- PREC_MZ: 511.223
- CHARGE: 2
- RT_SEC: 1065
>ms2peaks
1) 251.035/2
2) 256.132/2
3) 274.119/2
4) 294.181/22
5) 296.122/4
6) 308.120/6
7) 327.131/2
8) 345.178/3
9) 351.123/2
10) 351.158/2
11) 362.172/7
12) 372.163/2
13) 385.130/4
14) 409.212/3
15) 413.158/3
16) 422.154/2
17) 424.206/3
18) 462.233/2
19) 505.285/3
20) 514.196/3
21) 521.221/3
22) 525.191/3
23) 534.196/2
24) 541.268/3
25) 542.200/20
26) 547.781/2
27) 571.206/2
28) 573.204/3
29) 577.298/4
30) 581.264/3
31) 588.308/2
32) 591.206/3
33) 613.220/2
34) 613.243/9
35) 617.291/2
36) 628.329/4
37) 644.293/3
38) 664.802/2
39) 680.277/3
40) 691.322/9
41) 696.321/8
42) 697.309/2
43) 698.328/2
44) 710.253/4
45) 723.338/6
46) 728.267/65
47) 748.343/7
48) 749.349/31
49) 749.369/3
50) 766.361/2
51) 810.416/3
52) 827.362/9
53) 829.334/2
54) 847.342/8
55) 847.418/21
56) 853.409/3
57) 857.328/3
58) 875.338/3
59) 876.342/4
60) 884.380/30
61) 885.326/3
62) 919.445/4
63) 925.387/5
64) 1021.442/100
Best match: HGMSEADFK, 99%
Modified residues: none
Chemical formula: C43H64N12O15S
Protein match: Ubiquinol oxidase subunit 2 (qoxA, A0A0H3C994)
Organism: Caulobacter vibrioides
Neutral mass: 1020.431 Da
Peptide ends: one end was not made by the enzyme
Order not shown by the fragments: none
Ion assignments: 294.181 [y2 +FK] | 409.212 [y3 +D] | 696.321 [y6 +SEA] | 827.362 [y7 +M] | 884.380 [y8 +G] | 413.158 [b4] | 542.200 [b5 +E] | 613.243 [b6 +A] | 728.267 [b7 +D] | 875.338 [b8 +F] | 462.233 [y4-H2O] | 308.120 [b3-H2O] | 710.253 [b7-H2O] | 857.328 [b8-H2O] | 847.342 [a8] | 1021.442 [precursor]

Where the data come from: The specimen is from Caulobacter vibrioides NA1000. Sample details: strain: NA1000; material: whole cells. Proteins were cut into peptides with trypsin. The data come from timsTOF Pro.